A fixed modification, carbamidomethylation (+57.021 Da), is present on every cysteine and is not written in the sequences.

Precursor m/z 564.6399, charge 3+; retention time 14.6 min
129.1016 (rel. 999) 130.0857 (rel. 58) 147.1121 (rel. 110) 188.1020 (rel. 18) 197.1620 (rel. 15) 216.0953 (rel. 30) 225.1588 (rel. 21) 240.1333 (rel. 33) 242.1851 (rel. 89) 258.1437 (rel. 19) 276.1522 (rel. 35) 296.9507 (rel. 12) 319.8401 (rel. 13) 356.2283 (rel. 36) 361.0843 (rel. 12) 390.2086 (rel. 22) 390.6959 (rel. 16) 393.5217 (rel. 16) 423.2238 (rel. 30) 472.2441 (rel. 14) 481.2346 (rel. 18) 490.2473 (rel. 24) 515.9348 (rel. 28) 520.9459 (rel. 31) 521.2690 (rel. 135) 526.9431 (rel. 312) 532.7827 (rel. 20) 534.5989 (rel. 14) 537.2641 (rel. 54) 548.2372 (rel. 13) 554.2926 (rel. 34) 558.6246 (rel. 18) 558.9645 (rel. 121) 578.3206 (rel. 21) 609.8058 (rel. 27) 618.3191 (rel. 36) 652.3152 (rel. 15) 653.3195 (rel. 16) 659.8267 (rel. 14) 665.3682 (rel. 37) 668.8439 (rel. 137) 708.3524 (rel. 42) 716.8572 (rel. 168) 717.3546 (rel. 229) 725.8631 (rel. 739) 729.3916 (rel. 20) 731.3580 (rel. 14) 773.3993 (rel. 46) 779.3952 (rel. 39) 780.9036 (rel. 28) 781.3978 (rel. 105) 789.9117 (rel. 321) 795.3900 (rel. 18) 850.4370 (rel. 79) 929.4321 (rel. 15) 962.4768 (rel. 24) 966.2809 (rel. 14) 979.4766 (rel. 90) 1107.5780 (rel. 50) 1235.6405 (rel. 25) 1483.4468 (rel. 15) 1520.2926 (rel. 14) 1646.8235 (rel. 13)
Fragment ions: 147.1121 -> y1 +K | 276.1522 -> y2 +E | 423.2238 -> y3 +F | 537.2641 -> y4 +N | 665.3682 -> y5 +K | 779.3952 -> y6 +N | 390.2086 -> y6(2+) | 850.4370 -> y7 +A | 979.4766 -> y8 +E | 490.2473 -> y8(2+) | 1107.5780 -> y9 +K | 554.2926 -> y9(2+) | 1235.6405 -> y10 +Q | 618.3191 -> y10(2+) | 668.8439 -> y11(2+) +T | 725.8631 -> y12(2+) +N | 789.9117 -> y13(2+) +K | 526.9431 -> y13(3+) | 242.1851 -> b2 +IK | 356.2283 -> b3 +N | 578.3206 -> b10(2+) | 773.3993 -> b13(2+) +NFE | 129.1016 -> y1-H2O | 130.0857 -> y1-NH3 | 258.1437 -> y2-H2O | 481.2346 -> y8-H2O(2+) | 609.8058 -> y10-NH3(2+) | 716.8572 -> y12-H2O(2+) | 717.3546 -> y12-NH3(2+) | 780.9036 -> y13-H2O(2+) | 781.3978 -> y13-NH3(2+) | 225.1588 -> b2-NH3 | 558.9645 -> precursor-NH3(3+) | 188.1020 -> int NT-CO | 216.0953 -> int NT
First choice: IKNTQKEANKNFEK [very strong]
Error: -1.4 ppm
Backbone bonds with an ion: 13 of 13
Neutral mass: 1690.898 Da
Order not shown by the fragments: none

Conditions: The sample analysed here came from Homo sapiens. The peptide ions were fragmented by HCD.